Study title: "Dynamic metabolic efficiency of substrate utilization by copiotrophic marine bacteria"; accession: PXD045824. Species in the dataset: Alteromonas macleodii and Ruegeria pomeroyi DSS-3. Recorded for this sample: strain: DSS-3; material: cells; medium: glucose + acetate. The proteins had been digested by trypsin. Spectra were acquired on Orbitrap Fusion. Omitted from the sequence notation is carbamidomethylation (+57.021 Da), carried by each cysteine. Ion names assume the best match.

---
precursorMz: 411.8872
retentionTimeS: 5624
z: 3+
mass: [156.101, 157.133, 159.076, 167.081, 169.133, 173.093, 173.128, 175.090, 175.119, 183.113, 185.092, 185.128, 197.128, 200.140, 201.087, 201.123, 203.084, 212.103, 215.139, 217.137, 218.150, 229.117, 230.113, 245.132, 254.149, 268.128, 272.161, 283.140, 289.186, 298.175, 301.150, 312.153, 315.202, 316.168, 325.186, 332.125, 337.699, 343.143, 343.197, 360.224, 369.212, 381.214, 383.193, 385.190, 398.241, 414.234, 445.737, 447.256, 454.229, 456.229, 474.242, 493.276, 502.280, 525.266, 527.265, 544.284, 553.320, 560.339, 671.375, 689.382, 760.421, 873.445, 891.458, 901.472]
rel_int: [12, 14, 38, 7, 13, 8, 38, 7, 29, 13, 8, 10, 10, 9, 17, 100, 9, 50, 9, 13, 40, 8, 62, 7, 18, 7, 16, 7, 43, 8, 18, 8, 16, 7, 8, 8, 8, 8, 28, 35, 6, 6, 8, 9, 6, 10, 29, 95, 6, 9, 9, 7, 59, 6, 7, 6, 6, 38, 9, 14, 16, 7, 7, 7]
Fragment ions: 218.150 -> y2 | 289.186 -> y3 | 360.224 -> y4 | 447.256 -> y5 | 560.339 -> y6 | 689.382 -> y7 | 760.421 -> y8 | 891.458 -> y9 | 159.076 -> b2 | 230.113 -> b3 | 343.197 -> b4 | 474.242 -> b5 | 200.140 -> y2-H2O | 201.123 -> y2-NH3 | 272.161 -> y3-NH3 | 671.375 -> y7-H2O | 873.445 -> y9-H2O | 212.103 -> b3-H2O | 325.186 -> b4-H2O | 456.229 -> b5-H2O | 527.265 -> b6-H2O | 315.202 -> a4 | 157.133 -> int AL-CO | 173.093 -> int AE-CO | 175.090 -> int MA-CO | 185.128 -> int AL | 201.087 -> int AE | 203.084 -> int MA | 217.137 -> int LM-CO | 245.132 -> int LM | 301.150 -> int SAAA | 316.168 -> int ALM | 332.125 -> int MAE
Assignment: ASALMAELSAAAK
Estimated confidence: almost certain
Theoretical neutral mass: 1232.6435 Da | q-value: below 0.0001 | Protein: NADH-quinone oxidoreductase (nuoG, Q5LPS5) | Residues: 652-664 | Observed mass: 1232.640 Da | Order not fixed by the main ion series: A1-S2, A12-K13